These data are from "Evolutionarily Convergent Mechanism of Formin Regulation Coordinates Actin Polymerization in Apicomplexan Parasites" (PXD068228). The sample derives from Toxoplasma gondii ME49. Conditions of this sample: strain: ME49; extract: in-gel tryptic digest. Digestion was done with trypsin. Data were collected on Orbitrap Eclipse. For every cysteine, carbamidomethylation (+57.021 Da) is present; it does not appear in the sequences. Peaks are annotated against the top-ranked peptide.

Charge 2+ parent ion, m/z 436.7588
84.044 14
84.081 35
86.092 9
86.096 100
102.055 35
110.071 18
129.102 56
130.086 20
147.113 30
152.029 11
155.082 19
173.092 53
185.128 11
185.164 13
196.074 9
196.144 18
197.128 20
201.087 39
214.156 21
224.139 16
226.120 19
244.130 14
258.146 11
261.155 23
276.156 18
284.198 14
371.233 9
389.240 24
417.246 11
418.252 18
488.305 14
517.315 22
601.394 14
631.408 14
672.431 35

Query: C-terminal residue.
Lysine (K)

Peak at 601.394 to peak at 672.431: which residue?
For a gap of 71.037, the match is alanine (A), with residue mass 71.037.

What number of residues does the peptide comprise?
A total of 8 residues.

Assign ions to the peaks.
{"y(1)": 147.113, "y(2)": 276.156, "y(3)": 389.240, "y(4)": 488.305, "y(5)": 601.394, "y(6)": 672.431, "b(2)": 201.087, "y(1)-18": 129.102, "y(1)-17": 130.086, "y(2)-18": 258.146, "y(3)-18": 371.233, "a(2)": 173.092, "a(3)": 244.130, "int. AL": 185.128, "int. ALV": 284.198, "Imm-E-18": 84.044, "Imm-K-17": 84.081, "Imm-L/I": 86.096, "Imm-E": 102.055}

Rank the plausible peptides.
{"AEALVLEK": "99%"}